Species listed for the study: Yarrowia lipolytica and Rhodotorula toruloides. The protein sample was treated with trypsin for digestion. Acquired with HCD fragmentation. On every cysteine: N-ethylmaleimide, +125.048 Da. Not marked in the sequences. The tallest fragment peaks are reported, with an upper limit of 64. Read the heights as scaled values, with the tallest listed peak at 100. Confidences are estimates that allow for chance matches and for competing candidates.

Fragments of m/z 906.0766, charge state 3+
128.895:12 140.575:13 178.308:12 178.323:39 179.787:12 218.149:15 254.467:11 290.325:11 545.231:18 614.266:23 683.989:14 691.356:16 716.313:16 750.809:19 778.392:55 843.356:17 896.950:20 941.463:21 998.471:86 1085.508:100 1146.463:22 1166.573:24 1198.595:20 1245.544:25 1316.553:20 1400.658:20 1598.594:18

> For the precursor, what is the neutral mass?
2715.208 Da = 3 × (m/z − 1.00728).

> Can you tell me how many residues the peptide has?
Length: 27 residues.

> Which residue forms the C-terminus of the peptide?
K = lysine.

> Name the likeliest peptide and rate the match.
1) ADDSRPNSTDSVADSLSGYSASVSEAK - 0.99

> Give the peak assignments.
- y2, 218.149
- y7, 691.356
- y8, 778.392
- y9, 941.463
- y10, 998.471
- y11, 1085.508
- y12, 1198.595
- y14, 1400.658
- b5, 545.231
- b8, 843.356
- b11, 1146.463
- b12, 1245.544
- b13, 1316.553
- b14^2, 716.313
- b12-18^2, 614.266
- b15-18^2, 750.809

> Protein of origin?
BY PROTMAP: gi|472581657|gb|EMS19380.1| cell division control protein Cdc25 [Rhodosporidium toruloides NP11] gi|647398380|emb|CDR42239.1| RHTO0S06e11364g1_1 [Rhodosporidium toruloides] (FGENESH: predicted gene_3.636, A0A0K3C9C3, Rhodotorula toruloides), residues 736 to 762.

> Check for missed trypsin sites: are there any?
No, none.

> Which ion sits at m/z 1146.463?
The ion b11 accounts for m/z 1146.463: the first 11 residues (ADDSRPNSTDS), charge 1+.